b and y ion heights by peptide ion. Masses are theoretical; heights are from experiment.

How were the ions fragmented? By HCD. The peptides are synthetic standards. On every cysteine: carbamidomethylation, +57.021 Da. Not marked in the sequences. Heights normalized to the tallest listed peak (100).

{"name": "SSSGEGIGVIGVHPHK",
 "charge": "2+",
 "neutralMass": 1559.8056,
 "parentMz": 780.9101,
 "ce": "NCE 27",
 "moz": [147.113,175.071,284.172,319.125,381.224,448.167,472.277,505.189,518.283,557.330,617.352,618.273,621.851,650.362,674.373,693.878,707.857,737.394,774.363,787.457,886.526,887.447,943.547,1043.537,1056.631,1113.653,1180.596,1242.695,1299.717,1386.749,1414.707],
 "intensity": [3,1,7,1,39,8,1,8,16,11,4,11,1,11,37,20,7,5,12,40,12,6,100,6,11,33,23,4,4,2,2],
 "label": ["y1","b2","y2","b4","y3","b5","y9++","b6","y4","y11++","y5","b7","y12++","y13++","y6","y14++","b15++","y15++","b9","y7","y8","b10","y9","b12","y10","y11","b13","y12","y13","y14","b15"]}

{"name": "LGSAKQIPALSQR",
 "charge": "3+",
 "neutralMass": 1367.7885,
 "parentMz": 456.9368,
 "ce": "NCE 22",
 "moz": [171.113,175.119,252.150,293.171,303.178,336.195,349.713,390.210,392.737,398.240,433.758,456.767,457.277,490.300,503.294,520.814,556.333,574.331,585.336,599.849,628.359,671.383,698.420,784.468,866.509,912.526],
 "intensity": [6,1,4,3,2,100,5,26,2,8,8,2,15,3,33,2,2,29,38,15,31,79,48,1,10,1],
 "label": ["b2","y1","y4++","b6++","y2","y6++","b7++","y3","y7++","b8++","b9++","y8++","b5","b10++","y4","y9++","y10++","y5","b6","y11++","y12++","y6","b7","y7","b9","y8"]}

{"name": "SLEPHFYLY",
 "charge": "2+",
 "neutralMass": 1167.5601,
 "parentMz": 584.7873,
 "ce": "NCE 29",
 "moz": [182.081,201.123,295.165,330.166,437.708,564.278,711.346,742.356,839.409,874.409,968.451,987.493],
 "intensity": [100,70,23,8,5,10,24,24,52,74,26,69],
 "label": ["y1","b2","y2","b3","b7++","b5","b6","y5","y6","b7","y7","b8"]}

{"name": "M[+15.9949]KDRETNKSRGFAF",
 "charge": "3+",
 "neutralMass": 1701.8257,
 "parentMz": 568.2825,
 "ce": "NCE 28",
 "moz": [166.086,510.251,656.841,684.346,714.355,769.381],
 "intensity": [75,25,25,50,50,100],
 "label": ["y1","b8++","y11++","y6","y12++","b13++"]}

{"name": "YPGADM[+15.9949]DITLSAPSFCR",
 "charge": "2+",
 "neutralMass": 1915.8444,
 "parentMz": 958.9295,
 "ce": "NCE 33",
 "moz": [175.119,261.123,318.145,335.150,389.182,482.218,504.209,569.250,666.303,737.340,766.271,824.372,877.398,879.355,937.456,1038.504,1151.588,1266.615,1413.650,1528.677,1599.714,1656.736],
 "intensity": [25,19,16,8,11,4,19,8,88,45,14,86,60,8,54,100,38,25,7,9,4,13],
 "label": ["y1","b2","b3","y2","b4","y3","b5","y4","y5","y6","b7","y7","y16++","b8","y8","y9","y10","y11","y12","y13","y14","y15"]}

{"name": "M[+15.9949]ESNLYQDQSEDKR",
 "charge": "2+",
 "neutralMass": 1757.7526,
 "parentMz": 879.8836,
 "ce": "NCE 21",
 "moz": [175.119,277.085,303.214,364.117,418.241,478.160,547.283,591.244,634.315,698.329,741.845,754.308,762.374,877.401,882.366,997.393,1005.460,1168.523,1281.607,1341.526,1395.650,1456.553,1482.682,1584.648],
 "intensity": [15,14,100,7,16,10,7,42,16,12,49,19,72,36,11,49,28,43,14,8,10,47,8,7],
 "label": ["y1","b2","y2","b3","y3","b4","y4","b5","y5","y11++","y12++","b6","y6","y7","b7","b8","y8","y9","y10","b11","y11","b12","y12","b13"]}

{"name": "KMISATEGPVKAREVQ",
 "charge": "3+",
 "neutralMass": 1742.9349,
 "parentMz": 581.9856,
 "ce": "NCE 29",
 "moz": [147.076,260.143,365.714,373.227,463.775,492.285,531.296,556.807,602.326,607.334,642.849,686.365,730.421,742.907,761.386,799.440,808.427,818.408,829.489,926.542,983.563,1112.606],
 "intensity": [15,9,4,9,9,33,7,4,13,11,13,65,15,100,4,9,83,7,2,7,11,4],
 "label": ["y1","b2","y6++","b3","y8++","y9++","b5","y10++","y5","b12++","y12++","y13++","y6","y14++","b7","b15++","y15++","b8","y7","y8","y9","y10"]}

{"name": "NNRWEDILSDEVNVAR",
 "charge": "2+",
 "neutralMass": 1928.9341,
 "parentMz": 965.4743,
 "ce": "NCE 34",
 "moz": [175.119,385.194,558.336,687.378,815.343,889.437,928.427,1002.521,1041.511,1115.605,1230.632,1243.570,1359.675,1372.613,1545.754],
 "intensity": [64,16,35,85,94,11,14,35,17,100,27,60,16,17,18],
 "label": ["y1","b3","y5","y6","b6","y8","b7","y9","b8","y10","y11","b10","y12","b11","y13"]}

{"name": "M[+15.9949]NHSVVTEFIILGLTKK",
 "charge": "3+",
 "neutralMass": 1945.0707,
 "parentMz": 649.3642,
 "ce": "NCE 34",
 "moz": [147.113,275.208,376.255,386.768,399.145,457.705,489.340,531.240,546.361,585.245,587.782,644.324,659.445,684.313,772.529,785.361,885.613,914.404,1032.682,1061.472,1174.556],
 "intensity": [42,21,20,7,9,17,6,22,93,30,10,8,100,35,87,11,27,75,18,71,25],
 "label": ["y1","y2","y3","y7++","b3","b8++","y4","b9++","y5","b5","b10++","b11++","y6","b6","y7","b7","y8","b8","y9","b9","b10"]}

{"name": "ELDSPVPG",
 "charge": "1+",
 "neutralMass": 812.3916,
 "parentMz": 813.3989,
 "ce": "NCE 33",
 "moz": [173.092,243.134,358.161,369.213,445.193,542.246,641.314],
 "intensity": [100,10,11,7,28,44,26],
 "label": ["y2","b2","b3","y4","b4","b5","b6"]}

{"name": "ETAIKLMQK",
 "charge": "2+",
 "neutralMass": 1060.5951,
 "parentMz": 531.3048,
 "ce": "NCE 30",
 "moz": [147.113,231.098,275.171,302.135,324.199,380.741,406.212,415.219,416.260,466.784,519.296,647.391,656.398,760.475,787.438,831.512,915.497,932.560],
 "intensity": [57,24,19,32,8,14,35,11,51,51,62,100,11,46,14,76,14,8],
 "label": ["y1","b2","y2","b3","y5++","y6++","y3","b4","y7++","y8++","y4","y5","b6","y6","b7","y7","b8","y8"]}